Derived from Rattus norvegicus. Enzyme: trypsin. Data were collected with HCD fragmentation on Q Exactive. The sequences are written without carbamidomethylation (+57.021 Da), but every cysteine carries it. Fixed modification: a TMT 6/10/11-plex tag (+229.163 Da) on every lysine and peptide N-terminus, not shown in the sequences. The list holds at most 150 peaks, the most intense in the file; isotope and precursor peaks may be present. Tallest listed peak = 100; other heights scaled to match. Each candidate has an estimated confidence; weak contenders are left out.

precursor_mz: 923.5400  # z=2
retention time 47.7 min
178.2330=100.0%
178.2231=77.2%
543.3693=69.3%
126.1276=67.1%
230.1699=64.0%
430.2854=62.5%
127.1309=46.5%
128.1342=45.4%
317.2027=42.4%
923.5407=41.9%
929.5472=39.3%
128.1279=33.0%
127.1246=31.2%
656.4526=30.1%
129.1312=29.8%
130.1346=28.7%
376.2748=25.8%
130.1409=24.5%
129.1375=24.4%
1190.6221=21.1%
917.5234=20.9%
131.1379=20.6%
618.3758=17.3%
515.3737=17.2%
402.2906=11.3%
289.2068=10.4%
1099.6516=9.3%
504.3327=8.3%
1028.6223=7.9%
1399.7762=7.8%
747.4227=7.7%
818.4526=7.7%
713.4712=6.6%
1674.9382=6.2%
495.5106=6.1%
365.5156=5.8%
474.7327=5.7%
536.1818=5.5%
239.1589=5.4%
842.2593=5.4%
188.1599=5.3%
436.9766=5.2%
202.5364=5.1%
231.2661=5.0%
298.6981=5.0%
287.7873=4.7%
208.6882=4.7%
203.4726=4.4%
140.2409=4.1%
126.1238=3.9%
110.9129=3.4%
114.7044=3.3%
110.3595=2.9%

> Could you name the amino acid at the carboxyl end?
Lysine (K).

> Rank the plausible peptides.
SLLLGTDVAENQK
Chance of being right: 99%

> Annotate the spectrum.
b3 543.3693 | tag reporter 126.1276 | cleaved tag 230.1699 | b2 430.2854 | tag reporter 127.1309 | tag reporter 128.1342 | b1 317.2027 | prec++ 923.5407 | b7 929.5472 | tag reporter 128.1279 | tag reporter 127.1246 | b4 656.4526 | tag reporter 129.1312 | tag reporter 130.1346 | y1 376.2748 | tag reporter 130.1409 | tag reporter 129.1375 | y9 1190.6221 | y6 917.5234 | tag reporter 131.1379 | y3 618.3758 | a3 515.3737 | a2 402.2906 | a1 289.2068 | b9 1099.6516 | y2 504.3327 | b8 1028.6223 | y4 747.4227 | y5 818.4526 | b5 713.4712 | tag reporter 126.1238